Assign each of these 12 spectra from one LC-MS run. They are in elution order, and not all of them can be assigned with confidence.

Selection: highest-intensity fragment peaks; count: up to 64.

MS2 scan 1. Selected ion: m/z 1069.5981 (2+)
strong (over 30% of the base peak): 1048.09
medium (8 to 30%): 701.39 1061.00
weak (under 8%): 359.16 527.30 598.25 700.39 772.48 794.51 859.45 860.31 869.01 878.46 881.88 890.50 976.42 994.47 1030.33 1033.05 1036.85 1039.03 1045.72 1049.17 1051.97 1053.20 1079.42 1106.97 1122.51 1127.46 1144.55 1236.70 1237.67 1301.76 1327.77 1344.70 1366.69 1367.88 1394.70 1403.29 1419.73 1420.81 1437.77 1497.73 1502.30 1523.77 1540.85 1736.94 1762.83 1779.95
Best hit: [TMT6plex]-EPAAPVSIQR[Deamidated]SAPGGGGK[TMT6plex]
Confidence: 0.65
Competing matches: [TMT6plex]-EPAAPVSIQ[Deamidated]RSAPGGGGK[TMT6plex] (0.25)
Positional isomers that this scan does not fully resolve.
Peaks accounted for for the leading candidate: 359.16 [b1]; 527.30 [b3]; 598.25 [b4]; 701.39 [y6]; 772.48 [y7]; 794.51 [b6]; 859.45 [y8]; 860.31 [y8 isotope]; 890.50 [y17²⁺]; 1122.51 [b9]; 1344.70 [y12]; 1366.69 [b11]; 1367.88 [b11 isotope]; 1419.73 [b12-H2O]; 1437.77 [b12]; 1523.77 [y14-NH3]; 1540.85 [y14]; 1779.95 [y17]

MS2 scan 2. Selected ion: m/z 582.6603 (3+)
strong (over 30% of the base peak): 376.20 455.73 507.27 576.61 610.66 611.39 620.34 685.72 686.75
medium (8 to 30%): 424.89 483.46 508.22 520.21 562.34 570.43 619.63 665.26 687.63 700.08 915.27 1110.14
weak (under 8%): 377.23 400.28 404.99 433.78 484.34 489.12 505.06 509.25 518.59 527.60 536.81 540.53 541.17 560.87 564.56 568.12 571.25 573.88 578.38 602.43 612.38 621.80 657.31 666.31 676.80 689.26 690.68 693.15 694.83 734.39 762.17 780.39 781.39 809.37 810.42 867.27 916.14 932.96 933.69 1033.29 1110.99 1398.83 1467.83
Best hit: [TMT6plex]-VAPNPTGVDSAMK[TMT6plex] via the M+1 peak
Confidence: 0.98
Peaks accounted for: 376.20 [y1]; 377.23 [y1 isotope]; 400.28 [b2]; 424.89 [b7-H2O²⁺]; 433.78 [b7²⁺]; 483.46 [b8²⁺]; 507.27 [y2]; 508.22 [y2 isotope]; 576.61 [parent-H2O³⁺]; 578.38 [y3]; 610.66 [b11-H2O²⁺]; 611.39 [b4]; 612.38 [b4 isotope]; 619.63 [b11²⁺]; 665.26 [y4]; 666.31 [y4 isotope]; 685.72 [b12²⁺]; 700.08 [y12-H2O²⁺]; 780.39 [y5]; 809.37 [b6]

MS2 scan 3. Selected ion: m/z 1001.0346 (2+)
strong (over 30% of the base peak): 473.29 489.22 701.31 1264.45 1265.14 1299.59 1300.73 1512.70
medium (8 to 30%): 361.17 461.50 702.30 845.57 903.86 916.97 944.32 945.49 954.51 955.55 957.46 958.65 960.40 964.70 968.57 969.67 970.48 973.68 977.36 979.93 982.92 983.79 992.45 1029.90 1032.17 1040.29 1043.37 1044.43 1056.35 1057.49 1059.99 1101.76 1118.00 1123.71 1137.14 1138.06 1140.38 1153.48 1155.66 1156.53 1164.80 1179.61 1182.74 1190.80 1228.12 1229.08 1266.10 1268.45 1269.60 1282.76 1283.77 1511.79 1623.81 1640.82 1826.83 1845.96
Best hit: [TMT6plex]-MQPDQQ[Deamidated]VVINC[Carbamidomethyl]AIVR
Confidence: 0.50
Competing matches: [TMT6plex]-MQPDQ[Deamidated]QVVINC[Carbamidomethyl]AIVR (0.15)
Positional isomers that this scan does not fully resolve.
Peaks accounted for for the leading candidate: 361.17 [b1]; 489.22 [b2]; 701.31 [b4]; 702.30 [b4 isotope]; 845.57 [y7]; 944.32 [y8]; 958.65 [b6]; 1043.37 [y9]; 1044.43 [y9 isotope]; 1155.66 [y10-NH3]; 1156.53 [b8]; 1300.73 [y11]; 1512.70 [y13]; 1623.81 [y14-NH3]; 1640.82 [y14]; 1826.83 [b14]

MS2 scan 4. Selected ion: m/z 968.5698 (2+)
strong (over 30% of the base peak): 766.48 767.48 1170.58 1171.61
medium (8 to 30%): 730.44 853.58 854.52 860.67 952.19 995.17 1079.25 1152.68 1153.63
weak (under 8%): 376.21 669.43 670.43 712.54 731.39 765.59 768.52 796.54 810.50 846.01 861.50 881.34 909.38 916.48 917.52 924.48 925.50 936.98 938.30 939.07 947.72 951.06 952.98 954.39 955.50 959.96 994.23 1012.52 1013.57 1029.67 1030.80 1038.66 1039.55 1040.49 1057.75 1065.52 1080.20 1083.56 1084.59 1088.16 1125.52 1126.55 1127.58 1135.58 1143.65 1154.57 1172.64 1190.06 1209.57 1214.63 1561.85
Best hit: IQVVVLSASDASPPPVK[TMT6plex]
Confidence: 0.90
Peaks accounted for: 376.21 [y1]; 669.43 [y4]; 766.48 [y5]; 810.50 [b8]; 853.58 [y6]; 924.48 [y7]; 1012.52 [b10]; 1039.55 [y8]; 1065.52 [b11-H2O]; 1083.56 [b11]; 1126.55 [y9]; 1127.58 [y9 isotope]; 1152.68 [b12-H2O]; 1153.63 [b12-NH3]; 1154.57 [b12-NH3 isotope]; 1170.58 [b12]

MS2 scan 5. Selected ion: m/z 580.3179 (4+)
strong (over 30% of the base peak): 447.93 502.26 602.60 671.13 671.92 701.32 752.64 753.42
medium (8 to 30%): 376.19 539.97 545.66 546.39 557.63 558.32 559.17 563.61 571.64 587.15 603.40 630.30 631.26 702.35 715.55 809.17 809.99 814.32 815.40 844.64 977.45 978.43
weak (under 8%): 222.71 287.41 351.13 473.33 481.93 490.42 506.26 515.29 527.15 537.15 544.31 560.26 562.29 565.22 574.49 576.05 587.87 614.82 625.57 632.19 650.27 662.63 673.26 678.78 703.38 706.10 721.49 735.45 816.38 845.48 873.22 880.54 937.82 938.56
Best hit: [TMT6plex]-EAEAAIYHLQLFEELRR via the M+1 peak
Confidence: 0.70
Competing matches: [TMT6plex]-EAEAAIYHLQ[Deamidated]LFEELRR (0.15)
Either deamidation, or the instrument picked a heavier isotope.
Peaks accounted for for the leading candidate: 222.71 [y3²⁺]; 447.93 [y10³⁺]; 502.26 [y11³⁺]; 539.97 [y12³⁺]; 545.66 [y8²⁺]; 559.17 [b3]; 560.26 [b3 isotope]; 563.61 [y13³⁺]; 587.15 [y14³⁺]; 602.60 [y9²⁺]; 630.30 [b4]; 631.26 [b4 isotope]; 671.13 [y10²⁺]; 701.32 [b5]; 702.35 [y5]; 703.38 [y5 isotope]; 752.64 [y11²⁺]; 809.17 [y12²⁺]; 814.32 [b6]; 815.40 [b6 isotope]; 844.64 [y13²⁺]; 977.45 [b7]

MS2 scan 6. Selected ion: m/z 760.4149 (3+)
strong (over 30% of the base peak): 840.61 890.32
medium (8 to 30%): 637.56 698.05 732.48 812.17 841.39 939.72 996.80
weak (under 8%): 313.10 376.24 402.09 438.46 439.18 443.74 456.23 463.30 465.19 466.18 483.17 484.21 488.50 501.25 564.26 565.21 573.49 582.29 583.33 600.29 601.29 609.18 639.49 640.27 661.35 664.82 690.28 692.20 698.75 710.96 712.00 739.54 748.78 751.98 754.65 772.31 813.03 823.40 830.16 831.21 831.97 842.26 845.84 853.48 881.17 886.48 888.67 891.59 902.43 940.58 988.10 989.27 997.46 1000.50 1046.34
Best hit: TSVNVVGDSFGAGIVYHLSK[TMT6plex]
Confidence: 0.99
Peaks accounted for: 376.24 [y1]; 463.30 [y2]; 501.25 [b5]; 582.29 [b6-H2O]; 600.29 [b6]; 601.29 [b6 isotope]; 637.56 [y10²⁺]; 698.05 [y18³⁺]; 710.96 [y11²⁺]; 812.17 [y13²⁺]; 840.61 [y14²⁺]; 890.32 [y15²⁺]; 939.72 [y16²⁺]; 996.80 [y17²⁺]

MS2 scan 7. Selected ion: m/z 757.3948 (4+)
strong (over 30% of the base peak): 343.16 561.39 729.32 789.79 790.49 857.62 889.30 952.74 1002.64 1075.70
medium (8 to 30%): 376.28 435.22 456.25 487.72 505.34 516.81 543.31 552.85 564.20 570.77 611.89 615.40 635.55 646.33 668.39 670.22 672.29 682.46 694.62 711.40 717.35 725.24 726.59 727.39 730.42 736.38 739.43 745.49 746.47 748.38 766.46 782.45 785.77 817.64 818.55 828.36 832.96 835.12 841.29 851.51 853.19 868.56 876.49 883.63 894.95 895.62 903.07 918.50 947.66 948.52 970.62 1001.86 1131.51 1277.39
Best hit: [TMT6plex]-C[Carbamidomethyl]EDC[Carbamidomethyl]QSLVK[TMT6plex]PDIVFFGESLPAR via the M+1 peak
Confidence: 0.99
Peaks accounted for: 343.16 [y3]; 456.25 [y4]; 543.31 [y5]; 672.29 [y6]; 711.40 [y7-H2O]; 729.32 [y7]; 730.42 [y7 isotope]; 789.79 [b9²⁺]; 876.49 [y8]; 903.07 [y14²⁺]; 952.74 [y15²⁺ or b12²⁺]; 1001.86 [b13²⁺]; 1075.70 [b14²⁺]

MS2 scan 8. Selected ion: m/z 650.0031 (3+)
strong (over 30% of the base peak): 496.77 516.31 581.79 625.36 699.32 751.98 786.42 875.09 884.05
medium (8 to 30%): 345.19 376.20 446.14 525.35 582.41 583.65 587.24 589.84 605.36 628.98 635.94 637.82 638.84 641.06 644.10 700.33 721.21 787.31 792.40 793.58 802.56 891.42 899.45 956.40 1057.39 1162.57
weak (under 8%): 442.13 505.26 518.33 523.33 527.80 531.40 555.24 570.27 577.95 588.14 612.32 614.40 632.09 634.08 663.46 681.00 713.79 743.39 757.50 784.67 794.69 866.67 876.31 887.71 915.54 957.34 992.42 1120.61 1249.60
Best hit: [TMT6plex]-NTFAEVTGLSPGVTYY
Confidence: 0.98
Peaks accounted for: 345.19 [y2]; 446.14 [y3]; 496.77 [b7²⁺]; 516.31 [b8-H2O²⁺]; 525.35 [b8²⁺]; 581.79 [b9²⁺]; 625.36 [b10²⁺]; 644.10 [parent-H2O³⁺]; 663.46 [b4]; 699.32 [y6]; 700.33 [y6 isotope]; 751.98 [b13²⁺]; 786.42 [y7]; 787.31 [y7 isotope]; 792.40 [b5]; 802.56 [b14²⁺]; 875.09 [b15-H2O²⁺]; 884.05 [b15²⁺]; 891.42 [b6]; 899.45 [y8]; 956.40 [y9]; 957.34 [y9 isotope]; 992.42 [b7]; 1057.39 [y10]; 1162.57 [b9]; 1249.60 [b10]

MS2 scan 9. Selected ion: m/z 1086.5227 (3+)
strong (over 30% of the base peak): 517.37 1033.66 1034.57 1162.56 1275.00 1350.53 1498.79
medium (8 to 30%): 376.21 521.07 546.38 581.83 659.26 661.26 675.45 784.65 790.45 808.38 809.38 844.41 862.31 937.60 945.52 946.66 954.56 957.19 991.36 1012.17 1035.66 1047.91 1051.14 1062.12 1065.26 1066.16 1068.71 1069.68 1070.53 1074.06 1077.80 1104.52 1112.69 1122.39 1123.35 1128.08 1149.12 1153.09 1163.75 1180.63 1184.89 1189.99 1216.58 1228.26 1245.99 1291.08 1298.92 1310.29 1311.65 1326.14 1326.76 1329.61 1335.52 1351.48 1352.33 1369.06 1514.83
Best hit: [TMT6plex]-NMNC[Carbamidomethyl]IEMGGNPLENSGFEPGAFDGLK[TMT6plex] via the M+1 peak
Confidence: 0.60
Competing matches: [TMT6plex]-NMNC[Carbamidomethyl]IEMGGNPLEN[Deamidated]SGFEPGAFDGLK[TMT6plex] (0.20)
Peaks accounted for for the leading candidate: 376.21 [y1]; 517.37 [y8²⁺]; 546.38 [y3]; 581.83 [y9²⁺]; 661.26 [y4]; 784.65 [y13²⁺]; 790.45 [y5-H2O]; 808.38 [y5]; 844.41 [b5-H2O]; 862.31 [b5]; 991.36 [b6]; 1033.66 [y8]; 1034.57 [y8 isotope]; 1047.91 [b17²⁺]; 1112.69 [b18²⁺]; 1122.39 [b7]; 1123.35 [b7 isotope]; 1162.56 [y9]; 1163.75 [y9 isotope]; 1180.63 [b20-H2O²⁺]; 1350.53 [b10]; 1351.48 [b10 isotope]

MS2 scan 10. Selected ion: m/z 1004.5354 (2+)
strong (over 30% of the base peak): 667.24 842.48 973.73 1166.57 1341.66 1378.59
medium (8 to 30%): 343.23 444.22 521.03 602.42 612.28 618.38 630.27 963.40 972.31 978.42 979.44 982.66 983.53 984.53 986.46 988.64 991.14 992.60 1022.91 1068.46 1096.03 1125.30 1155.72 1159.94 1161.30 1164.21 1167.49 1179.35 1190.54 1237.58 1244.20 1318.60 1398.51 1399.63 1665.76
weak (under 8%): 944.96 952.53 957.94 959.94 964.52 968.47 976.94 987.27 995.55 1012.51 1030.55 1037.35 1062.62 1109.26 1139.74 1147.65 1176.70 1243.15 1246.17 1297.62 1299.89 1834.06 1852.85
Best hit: [TMT6plex]-ITWPN[Deamidated]GLTLDYVTER
Confidence: 0.99
Peaks accounted for: 343.23 [b1]; 444.22 [b2]; 602.42 [a3]; 612.28 [b3-H2O]; 630.27 [b3]; 667.24 [y5]; 842.48 [b5]; 978.42 [y8-H2O]; 979.44 [y8-NH3]; 984.53 [a7]; 1012.51 [b7]; 1166.57 [y10]; 1167.49 [y10 isotope]; 1341.66 [b10]; 1378.59 [y12]; 1665.76 [y14]; 1834.06 [b14]

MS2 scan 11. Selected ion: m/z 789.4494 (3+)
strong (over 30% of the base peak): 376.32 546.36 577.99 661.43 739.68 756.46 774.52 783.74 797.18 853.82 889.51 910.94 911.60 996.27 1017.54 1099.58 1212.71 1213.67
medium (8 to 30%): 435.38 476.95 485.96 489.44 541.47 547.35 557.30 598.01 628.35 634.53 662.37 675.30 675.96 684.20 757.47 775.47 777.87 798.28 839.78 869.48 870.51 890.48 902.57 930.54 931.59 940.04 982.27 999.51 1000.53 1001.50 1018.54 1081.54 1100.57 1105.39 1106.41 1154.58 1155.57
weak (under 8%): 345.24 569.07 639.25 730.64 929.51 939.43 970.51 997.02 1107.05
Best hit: [TMT6plex]-DVLAQITELHQN[Deamidated]LDGLK[TMT6plex]
Confidence: 0.95
Peaks accounted for: 345.24 [b1]; 376.32 [y1]; 485.96 [b7²⁺]; 489.44 [y2]; 541.47 [b8-H2O²⁺]; 546.36 [y3]; 547.35 [y3 isotope]; 557.30 [b3]; 577.99 [y8²⁺]; 598.01 [b9-H2O²⁺ or y14-H2O³⁺]; 628.35 [b4]; 634.53 [y9²⁺]; 661.43 [y4]; 662.37 [y4 isotope]; 675.30 [b10²⁺]; 730.64 [b11-H2O²⁺]; 739.68 [b11²⁺]; 756.46 [b5]; 774.52 [y5]; 775.47 [y5 isotope]; 783.74 [parent-H2O³⁺]; 797.18 [b12²⁺]; 853.82 [b13²⁺]; 869.48 [b6]; 870.51 [b6 isotope]; 889.51 [y6]; 890.48 [y6 isotope]; 910.94 [b14²⁺]; 930.54 [b15-H2O²⁺]; 939.43 [b15²⁺]; 970.51 [b7]; 996.27 [b16²⁺]; 1000.53 [y7-NH3]; 1001.50 [y7-NH3 isotope]; 1017.54 [y7]; 1018.54 [y7 isotope]; 1099.58 [b8]; 1100.57 [b8 isotope]; 1154.58 [y8]; 1155.57 [y8 isotope]; 1212.71 [b9]; 1213.67 [b9 isotope]

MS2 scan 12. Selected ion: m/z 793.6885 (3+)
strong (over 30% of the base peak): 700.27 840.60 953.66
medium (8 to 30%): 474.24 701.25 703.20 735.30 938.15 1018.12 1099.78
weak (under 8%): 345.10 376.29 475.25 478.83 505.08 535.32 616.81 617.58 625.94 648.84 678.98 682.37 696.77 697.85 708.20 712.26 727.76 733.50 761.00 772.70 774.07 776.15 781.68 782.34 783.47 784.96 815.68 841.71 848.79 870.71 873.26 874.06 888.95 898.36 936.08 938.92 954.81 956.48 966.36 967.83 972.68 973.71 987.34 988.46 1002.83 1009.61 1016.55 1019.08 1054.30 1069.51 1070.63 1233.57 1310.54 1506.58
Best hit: [TMT6plex]-FSTM[Oxidation]PFLYC[Carbamidomethyl]NPGDVC[Carbamidomethyl]YY
Confidence: 0.85
Peaks accounted for: 345.10 [y2]; 505.08 [y3]; 616.81 [b8²⁺]; 696.77 [b9²⁺]; 703.20 [y11-H2O²⁺]; 712.26 [b4]; 776.15 [y6]; 873.26 [y7]; 938.15 [b14²⁺]; 956.48 [b6]; 987.34 [y8]; 988.46 [y8 isotope]; 1018.12 [b15²⁺]; 1069.51 [b7]; 1070.63 [b7 isotope]; 1099.78 [b16²⁺]; 1310.54 [y10]; 1506.58 [b10]

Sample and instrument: The sample material stems from Homo sapiens. The study engineers an Fc-based transport vehicle binding CD98hc (SLC3A2) to carry antibodies across the blood-brain barrier, and characterises its kinetics and biodistribution in knock-in mice and cynomolgus monkeys. These runs are TMT-multiplexed proteomics of isolated brain vessels (capillaries), likely used to profile membrane transporter targets such as CD98hc at the blood-brain barrier. The runs are two TMT sets, each split into 8 high-pH fractions. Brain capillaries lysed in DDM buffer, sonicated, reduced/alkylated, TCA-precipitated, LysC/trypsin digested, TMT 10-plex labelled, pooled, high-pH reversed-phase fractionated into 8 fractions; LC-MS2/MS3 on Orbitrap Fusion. Digestion of the proteins employed trypsin. Precursors were fragmented using CID; instrument: Orbitrap Fusion. Fragment masses are of low resolution, good to about 0.5 m/z.